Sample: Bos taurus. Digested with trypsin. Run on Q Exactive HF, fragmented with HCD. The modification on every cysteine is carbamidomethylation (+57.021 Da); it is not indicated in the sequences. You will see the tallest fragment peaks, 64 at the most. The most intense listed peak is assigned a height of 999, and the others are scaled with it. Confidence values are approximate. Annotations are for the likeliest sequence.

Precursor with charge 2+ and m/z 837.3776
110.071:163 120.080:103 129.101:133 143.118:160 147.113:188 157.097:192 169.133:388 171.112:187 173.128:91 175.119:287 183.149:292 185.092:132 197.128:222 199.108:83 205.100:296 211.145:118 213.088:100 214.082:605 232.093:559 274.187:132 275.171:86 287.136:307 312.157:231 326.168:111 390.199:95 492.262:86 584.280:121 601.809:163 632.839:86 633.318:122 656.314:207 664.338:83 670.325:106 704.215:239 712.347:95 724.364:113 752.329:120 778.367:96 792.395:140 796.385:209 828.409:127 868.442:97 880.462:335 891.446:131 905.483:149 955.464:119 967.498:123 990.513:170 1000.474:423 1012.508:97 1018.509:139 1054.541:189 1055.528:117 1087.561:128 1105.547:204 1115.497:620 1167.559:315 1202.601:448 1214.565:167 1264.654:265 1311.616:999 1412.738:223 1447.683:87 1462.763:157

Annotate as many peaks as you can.
Imm-F (120.080) | y1 (175.119) | b3-18 (214.082) | b3 (232.093) | y2 (274.187) | int(PVD) (312.157) | y5 (633.318) | y11^2 (656.314) | y6-18 (778.367) | y6 (796.385) | y8 (1000.474) | y9 (1115.497) | y10 (1214.565) | y11 (1311.616)

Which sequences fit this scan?
SSGMPVDGFYTEEVR, 99%

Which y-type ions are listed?
y1, y2, y5, y6, y8, y9, y10 and y11.

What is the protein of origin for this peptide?
Cancer-related nucleoside-triphosphatase homolog (NTPCR, Q1LZ78), residues 28 to 42.

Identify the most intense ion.
For m/z 1311.616, the assignment is y11: the last 11 residues (PVDGFYTEEVR), charge 1+.